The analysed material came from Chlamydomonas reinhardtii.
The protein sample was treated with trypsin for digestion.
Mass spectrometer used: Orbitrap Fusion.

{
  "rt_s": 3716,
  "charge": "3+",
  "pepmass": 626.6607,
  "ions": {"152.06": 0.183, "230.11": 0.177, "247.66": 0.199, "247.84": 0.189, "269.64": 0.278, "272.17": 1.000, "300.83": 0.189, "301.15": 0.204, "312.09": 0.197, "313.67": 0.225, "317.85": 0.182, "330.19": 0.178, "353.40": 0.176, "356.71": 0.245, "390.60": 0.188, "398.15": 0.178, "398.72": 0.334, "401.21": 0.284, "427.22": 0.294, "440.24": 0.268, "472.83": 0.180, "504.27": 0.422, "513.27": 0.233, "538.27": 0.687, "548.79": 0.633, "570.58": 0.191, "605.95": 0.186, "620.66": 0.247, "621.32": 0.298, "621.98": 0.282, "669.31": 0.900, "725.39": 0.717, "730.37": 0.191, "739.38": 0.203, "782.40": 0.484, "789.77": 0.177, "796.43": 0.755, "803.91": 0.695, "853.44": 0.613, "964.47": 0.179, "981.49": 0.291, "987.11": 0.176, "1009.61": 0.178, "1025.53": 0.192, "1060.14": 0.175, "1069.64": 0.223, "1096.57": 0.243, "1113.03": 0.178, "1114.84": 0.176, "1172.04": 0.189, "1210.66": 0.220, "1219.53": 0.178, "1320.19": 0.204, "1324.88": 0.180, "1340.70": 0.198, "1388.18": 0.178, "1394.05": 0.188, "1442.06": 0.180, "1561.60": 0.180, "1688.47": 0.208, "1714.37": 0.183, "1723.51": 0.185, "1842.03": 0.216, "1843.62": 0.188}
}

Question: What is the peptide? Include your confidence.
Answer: RPVDSAVATQALMHEPR, probability 0.99

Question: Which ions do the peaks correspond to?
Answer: 272.17 y2, 669.31 y5, 796.43 b8, 725.39 b7, 803.91 b15++, 538.27 y4, 548.79 b11++, 853.44 y7, 782.40 y6, 504.27 b10-H2O++, 398.72 b8++, 427.22 y7++, 981.49 y8, 401.21 y3, 269.64 y4++, 440.24 b9-H2O++, 620.66 prec-H2O+++, 1096.57 b11, 513.27 b10++, 313.67 b6++, 301.15 int. ATQ, 739.38 b14++, 1340.70 b13, 1025.53 b10, 730.37 b14-H2O++, 964.47 y8-NH3, 398.15 int. MHE, 230.11 int. TQ